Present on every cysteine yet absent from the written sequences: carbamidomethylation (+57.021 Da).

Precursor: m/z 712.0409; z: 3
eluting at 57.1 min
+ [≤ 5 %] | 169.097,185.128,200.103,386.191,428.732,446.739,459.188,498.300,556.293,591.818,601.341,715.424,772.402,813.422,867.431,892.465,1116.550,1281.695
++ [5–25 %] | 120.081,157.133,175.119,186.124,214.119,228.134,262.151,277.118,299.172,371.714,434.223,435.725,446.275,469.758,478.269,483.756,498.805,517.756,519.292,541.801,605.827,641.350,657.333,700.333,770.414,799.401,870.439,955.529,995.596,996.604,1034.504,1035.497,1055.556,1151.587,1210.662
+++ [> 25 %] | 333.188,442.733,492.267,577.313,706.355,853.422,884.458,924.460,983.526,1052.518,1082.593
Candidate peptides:
  [+42.0106]-VSAKNDINVVQAFEMLASR: high
Modified residues: acetylation on the N-terminus; Precursor error: +5.6 ppm; Share of listed intensity explained: 85%; Taxon: Homo sapiens; Residues whose order the peaks leave open: V1-D6
Labelled peaks: 120.081 -> imm F; 157.133 -> internal-LA-CO; 175.119 -> y1+; 185.128 -> internal-LA; 186.124 -> internal-NV-CO; 200.103 -> internal-QA; 214.119 -> internal-NV; 228.134 -> internal-IN; 262.151 -> y2+; 277.118 -> internal-FE; 299.172 -> internal-VQA; 333.188 -> y3+; 434.223 -> b8-NH3++; 442.733 -> b8++; 446.275 -> y4+; 483.756 -> b9-NH3++; 492.267 -> b9++; 517.756 -> y9-H2O++; 541.801 -> b10++; 577.313 -> y5+; 605.827 -> b11++; 641.350 -> b12++; 657.333 -> b6+; 706.355 -> y6+; 770.414 -> b7+; 853.422 -> y7+; 867.431 -> b8-NH3+; 884.458 -> b8+; 892.465 -> b16-H2O++; 924.460 -> y8+; 955.529 -> a9+; 983.526 -> b9+; 1034.504 -> y9-H2O+; 1035.497 -> y9-NH3+; 1052.518 -> y9+; 1082.593 -> b10+; 1151.587 -> y10+; 1210.662 -> b11+; 1281.695 -> b12+

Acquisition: The biological source of the sample is Homo sapiens. Fragmented using HCD.